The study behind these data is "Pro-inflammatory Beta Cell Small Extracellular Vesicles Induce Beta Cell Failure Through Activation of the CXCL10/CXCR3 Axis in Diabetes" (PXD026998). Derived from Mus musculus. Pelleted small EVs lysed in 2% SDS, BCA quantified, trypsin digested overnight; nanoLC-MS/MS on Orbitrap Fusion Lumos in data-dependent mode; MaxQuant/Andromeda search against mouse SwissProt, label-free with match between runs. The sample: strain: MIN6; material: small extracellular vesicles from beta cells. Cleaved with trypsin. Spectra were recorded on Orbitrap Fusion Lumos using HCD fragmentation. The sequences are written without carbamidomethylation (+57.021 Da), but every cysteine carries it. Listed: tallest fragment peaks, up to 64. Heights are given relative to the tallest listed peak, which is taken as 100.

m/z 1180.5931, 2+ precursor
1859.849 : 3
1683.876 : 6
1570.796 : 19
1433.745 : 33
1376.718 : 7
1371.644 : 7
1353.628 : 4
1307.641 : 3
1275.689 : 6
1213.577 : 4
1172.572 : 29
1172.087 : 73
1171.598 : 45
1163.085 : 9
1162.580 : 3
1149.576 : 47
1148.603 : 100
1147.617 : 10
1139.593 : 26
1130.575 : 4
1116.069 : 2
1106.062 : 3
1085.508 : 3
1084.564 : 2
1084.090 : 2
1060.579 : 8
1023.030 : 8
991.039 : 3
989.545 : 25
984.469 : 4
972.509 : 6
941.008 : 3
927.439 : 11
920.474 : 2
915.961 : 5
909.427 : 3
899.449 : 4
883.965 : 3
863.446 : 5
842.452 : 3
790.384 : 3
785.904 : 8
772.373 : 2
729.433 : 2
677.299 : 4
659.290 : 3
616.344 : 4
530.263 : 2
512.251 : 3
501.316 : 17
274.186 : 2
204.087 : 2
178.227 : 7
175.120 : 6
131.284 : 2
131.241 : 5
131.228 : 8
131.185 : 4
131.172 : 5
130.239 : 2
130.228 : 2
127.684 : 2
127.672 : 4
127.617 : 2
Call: EWTLM[Oxidation]LHGTQSAPYIDQVVR
Match probability: 99%
Elemental formula: C105H162N28O32S
Calculated mass: 2359.1631 Da
Intensity explained: 65%
Backbone bonds with an ion: 17 of 19
Protein match: Neuroendocrine convertase 2 (Pcsk2, P21661)
Protein positions: 585-604
Organism: Mus musculus
Measured neutral mass: 2359.172 Da
Fragment matches: 175.120 (y1), 274.186 (y2), 501.316 (y4), 512.251 (b4-H2O), 530.263 (b4), 616.344 (y5), 659.290 (b5-H2O), 677.299 (b5), 729.433 (y6), 772.373 (b6-H2O), 785.904 (y14++), 790.384 (b6), 842.452 (y15++), 863.446 (b7-CH4SO), 883.965 (y16-CH4SO++), 899.449 (a7), 909.427 (b7-H2O), 915.961 (y16++), 927.439 (b7), 972.509 (y17++), 984.469 (b8), 989.545 (y8), 991.039 (y18-CH4SO++), 1023.030 (y18++), 1060.579 (y9), 1085.508 (b9), 1116.069 (y19++), 1130.575 (y10-NH3), 1147.617 (y10), 1149.576 (b10-CH4SO), 1171.598 (parent-H2O++), 1172.087 (parent-NH3++), 1213.577 (b10), 1275.689 (y11), 1307.641 (b12-CH4SO), 1353.628 (b12-H2O), 1371.644 (b12), 1376.718 (y12), 1433.745 (y13), 1570.796 (y14), 1683.876 (y15), 1859.849 (b16)